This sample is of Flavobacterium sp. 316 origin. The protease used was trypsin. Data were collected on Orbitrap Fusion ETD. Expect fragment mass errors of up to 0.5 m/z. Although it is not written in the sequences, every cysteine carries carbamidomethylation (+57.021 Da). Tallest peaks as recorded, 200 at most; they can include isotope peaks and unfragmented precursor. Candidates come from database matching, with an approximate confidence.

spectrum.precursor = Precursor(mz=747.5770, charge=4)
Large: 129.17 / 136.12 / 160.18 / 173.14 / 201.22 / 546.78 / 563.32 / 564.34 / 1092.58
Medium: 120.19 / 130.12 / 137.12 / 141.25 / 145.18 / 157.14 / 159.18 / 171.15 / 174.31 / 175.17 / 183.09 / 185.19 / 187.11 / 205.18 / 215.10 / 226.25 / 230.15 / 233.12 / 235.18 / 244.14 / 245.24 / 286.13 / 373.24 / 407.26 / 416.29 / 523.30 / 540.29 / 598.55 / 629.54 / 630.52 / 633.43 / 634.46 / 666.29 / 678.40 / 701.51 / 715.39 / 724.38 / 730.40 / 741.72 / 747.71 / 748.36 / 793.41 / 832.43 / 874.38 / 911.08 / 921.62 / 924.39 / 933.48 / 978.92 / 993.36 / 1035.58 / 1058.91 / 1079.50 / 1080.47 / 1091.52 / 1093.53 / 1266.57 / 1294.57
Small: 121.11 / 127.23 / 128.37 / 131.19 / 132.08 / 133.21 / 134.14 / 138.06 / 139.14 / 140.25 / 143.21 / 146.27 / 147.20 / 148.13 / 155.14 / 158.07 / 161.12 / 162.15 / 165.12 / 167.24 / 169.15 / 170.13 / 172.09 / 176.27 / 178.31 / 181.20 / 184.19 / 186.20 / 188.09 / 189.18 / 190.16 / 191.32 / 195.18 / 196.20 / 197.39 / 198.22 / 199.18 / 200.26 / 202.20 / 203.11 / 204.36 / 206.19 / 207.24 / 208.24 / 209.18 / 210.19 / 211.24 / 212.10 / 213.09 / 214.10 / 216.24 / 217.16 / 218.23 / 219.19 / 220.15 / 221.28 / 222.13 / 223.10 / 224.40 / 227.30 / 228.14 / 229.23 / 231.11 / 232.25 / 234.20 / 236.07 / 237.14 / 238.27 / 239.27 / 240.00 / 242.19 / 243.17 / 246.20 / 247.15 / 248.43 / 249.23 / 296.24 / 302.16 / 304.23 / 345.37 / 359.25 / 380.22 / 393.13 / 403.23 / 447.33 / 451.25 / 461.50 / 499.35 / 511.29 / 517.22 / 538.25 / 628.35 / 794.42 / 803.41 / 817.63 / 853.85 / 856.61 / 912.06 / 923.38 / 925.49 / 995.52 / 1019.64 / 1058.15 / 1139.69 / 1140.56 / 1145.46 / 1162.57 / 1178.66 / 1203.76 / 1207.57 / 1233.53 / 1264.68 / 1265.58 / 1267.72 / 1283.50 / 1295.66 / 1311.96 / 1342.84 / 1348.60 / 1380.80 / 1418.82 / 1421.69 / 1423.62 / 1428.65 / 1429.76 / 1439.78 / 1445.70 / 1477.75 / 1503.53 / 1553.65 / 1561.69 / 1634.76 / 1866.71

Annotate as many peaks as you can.
immonium Y 136.12, y(1)-H2O 157.14, y(1) 175.17, a(2) 205.18, b(2)-H2O or y(2)-NH3 215.10, b(2) 233.12, b(3)-H2O or y(3)-NH3 286.13, b(3) 304.23, y(10)^2 540.29, y(5) 563.32, y(5)+i 564.34, y(12)^2 633.43, y(6) 678.40, y(7) 793.41, y(7)+i 794.42, y(16)^2 911.08, y(8) 921.62, y(18)^2 1058.15, y(10) 1079.50, y(10)+i 1080.47, y(19)^2 1139.69, y(11) 1178.66, y(20)^2 1203.76, y(12) 1265.58, y(13) 1428.65

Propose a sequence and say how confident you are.
MTAYDKYMYDNYYSVGTKDDPYAGR [99%]

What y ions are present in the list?
y1, y5, y6, y7, y8, y10, y11, y12, y13, y16, y18, y19 and y20.

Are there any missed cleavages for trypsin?
2, on the C-terminal side of K6 and K18.